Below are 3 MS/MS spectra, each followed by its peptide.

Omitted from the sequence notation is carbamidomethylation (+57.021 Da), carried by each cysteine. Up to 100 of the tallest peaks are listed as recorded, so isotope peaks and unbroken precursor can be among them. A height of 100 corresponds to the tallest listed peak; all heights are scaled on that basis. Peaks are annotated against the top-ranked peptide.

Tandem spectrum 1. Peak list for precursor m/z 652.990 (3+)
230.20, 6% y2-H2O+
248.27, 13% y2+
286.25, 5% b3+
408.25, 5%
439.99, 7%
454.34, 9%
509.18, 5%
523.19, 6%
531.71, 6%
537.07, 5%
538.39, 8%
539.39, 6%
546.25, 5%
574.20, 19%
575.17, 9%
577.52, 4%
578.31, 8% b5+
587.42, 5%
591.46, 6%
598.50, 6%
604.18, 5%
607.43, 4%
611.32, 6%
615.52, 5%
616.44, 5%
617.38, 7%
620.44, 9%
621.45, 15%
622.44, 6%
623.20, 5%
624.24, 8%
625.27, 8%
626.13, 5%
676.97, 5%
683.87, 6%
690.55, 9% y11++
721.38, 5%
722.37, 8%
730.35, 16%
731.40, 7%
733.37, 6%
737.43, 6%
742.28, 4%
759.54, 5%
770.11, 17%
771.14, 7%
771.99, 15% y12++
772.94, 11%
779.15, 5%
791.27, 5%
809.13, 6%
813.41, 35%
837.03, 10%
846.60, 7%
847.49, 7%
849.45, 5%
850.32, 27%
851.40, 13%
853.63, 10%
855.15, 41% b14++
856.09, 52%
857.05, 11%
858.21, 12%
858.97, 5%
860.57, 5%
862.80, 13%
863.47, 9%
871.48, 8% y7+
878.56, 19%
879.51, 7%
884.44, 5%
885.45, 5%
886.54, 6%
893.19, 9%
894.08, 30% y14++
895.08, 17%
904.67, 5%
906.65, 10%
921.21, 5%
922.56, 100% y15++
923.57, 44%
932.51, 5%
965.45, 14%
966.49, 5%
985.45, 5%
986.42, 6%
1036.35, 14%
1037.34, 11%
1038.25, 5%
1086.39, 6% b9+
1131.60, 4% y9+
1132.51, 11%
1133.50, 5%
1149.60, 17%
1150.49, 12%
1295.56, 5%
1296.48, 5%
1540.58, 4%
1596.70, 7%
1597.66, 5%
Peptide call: IGDEYFTFITDCK[Label:2H(4)]DPK[Label:2H(4)]
Match probability: 99%
Theoretical neutral mass: 1955.9426 Da
Explained intensity: 23%
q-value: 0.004
Source protein: T-complex protein 1 subunit gamma (CCT3, P49368)
Measured neutral mass: 1955.948 Da

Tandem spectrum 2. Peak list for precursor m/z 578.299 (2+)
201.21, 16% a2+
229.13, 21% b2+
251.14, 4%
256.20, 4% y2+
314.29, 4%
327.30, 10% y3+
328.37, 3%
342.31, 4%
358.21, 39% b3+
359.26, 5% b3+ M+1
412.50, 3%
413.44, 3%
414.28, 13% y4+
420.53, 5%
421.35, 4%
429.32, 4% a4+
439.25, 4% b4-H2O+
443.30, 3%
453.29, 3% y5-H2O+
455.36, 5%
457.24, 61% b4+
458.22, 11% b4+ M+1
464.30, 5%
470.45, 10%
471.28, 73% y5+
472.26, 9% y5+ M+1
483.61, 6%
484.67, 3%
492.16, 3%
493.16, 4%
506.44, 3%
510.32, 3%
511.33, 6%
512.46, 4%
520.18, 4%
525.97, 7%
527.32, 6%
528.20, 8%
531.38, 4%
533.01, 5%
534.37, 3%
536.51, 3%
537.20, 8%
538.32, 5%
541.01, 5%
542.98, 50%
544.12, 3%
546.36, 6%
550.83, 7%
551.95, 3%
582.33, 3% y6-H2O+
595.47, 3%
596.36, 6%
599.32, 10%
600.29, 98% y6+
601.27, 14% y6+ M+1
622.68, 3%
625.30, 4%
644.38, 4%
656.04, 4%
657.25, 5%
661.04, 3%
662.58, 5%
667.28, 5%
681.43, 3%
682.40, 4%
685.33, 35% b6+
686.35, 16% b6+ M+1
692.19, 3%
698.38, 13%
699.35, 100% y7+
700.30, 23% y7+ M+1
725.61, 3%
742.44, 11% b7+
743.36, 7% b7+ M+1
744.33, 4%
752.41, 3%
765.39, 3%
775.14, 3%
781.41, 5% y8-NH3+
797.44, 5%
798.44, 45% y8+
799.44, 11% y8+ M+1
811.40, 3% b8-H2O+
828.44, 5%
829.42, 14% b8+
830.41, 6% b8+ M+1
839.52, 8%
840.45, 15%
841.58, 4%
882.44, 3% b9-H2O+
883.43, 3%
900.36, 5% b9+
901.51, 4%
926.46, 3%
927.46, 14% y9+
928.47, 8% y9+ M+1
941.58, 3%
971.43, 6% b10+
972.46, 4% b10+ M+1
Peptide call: DLEVVEGSAAR[Label:13C(6)15N(4)]
Match probability: 99%
Theoretical neutral mass: 1154.5807 Da
Explained intensity: 67%
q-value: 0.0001
Source protein: Myosin light chain kinase, smooth muscle (MYLK, Q15746)
Measured neutral mass: 1154.583 Da

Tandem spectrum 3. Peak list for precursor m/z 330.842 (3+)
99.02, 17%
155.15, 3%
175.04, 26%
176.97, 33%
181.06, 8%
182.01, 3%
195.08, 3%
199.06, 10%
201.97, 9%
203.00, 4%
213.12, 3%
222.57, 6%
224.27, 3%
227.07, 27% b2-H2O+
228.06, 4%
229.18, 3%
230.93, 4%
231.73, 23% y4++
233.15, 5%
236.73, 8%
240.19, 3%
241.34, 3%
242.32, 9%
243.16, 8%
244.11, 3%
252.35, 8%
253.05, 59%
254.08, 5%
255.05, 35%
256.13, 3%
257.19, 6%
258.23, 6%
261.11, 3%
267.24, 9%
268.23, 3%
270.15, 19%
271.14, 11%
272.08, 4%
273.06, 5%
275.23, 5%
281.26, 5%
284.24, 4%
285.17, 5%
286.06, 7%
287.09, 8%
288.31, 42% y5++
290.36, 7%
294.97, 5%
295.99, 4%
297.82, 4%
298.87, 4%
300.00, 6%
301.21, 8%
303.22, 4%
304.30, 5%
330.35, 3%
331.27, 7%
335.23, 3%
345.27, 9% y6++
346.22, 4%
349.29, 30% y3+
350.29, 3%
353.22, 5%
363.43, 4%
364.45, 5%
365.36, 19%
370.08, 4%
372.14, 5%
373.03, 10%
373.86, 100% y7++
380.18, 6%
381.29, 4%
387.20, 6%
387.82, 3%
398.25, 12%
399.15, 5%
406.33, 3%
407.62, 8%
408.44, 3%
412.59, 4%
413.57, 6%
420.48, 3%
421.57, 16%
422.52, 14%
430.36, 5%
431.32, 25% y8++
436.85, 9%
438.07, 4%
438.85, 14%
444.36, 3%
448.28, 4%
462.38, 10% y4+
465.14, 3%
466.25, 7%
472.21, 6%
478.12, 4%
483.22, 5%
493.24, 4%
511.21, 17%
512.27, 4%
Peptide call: EDGNILGHK[Label:13C(6)15N(2)]
Match probability: 99%
Theoretical neutral mass: 989.5022 Da
Explained intensity: 28%
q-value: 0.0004
Source protein: Green fluorescent protein (GFP, P42212)
Measured neutral mass: 989.504 Da

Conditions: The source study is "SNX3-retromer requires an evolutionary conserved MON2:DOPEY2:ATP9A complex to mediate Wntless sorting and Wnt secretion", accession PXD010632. The sample is from Homo sapiens. Conditions of this sample: strain: RPE-1; material: cell lysate; extract: GFP nanotrap immunoprecipitation; silac channels: GFP (light), GFP-SNX3 (medium), GFP-SNX12 (heavy). The protein sample was treated with trypsin for digestion. Recorded with CID fragmentation (instrument: LTQ Orbitrap Velos). Expect fragment mass errors of up to 0.5 m/z.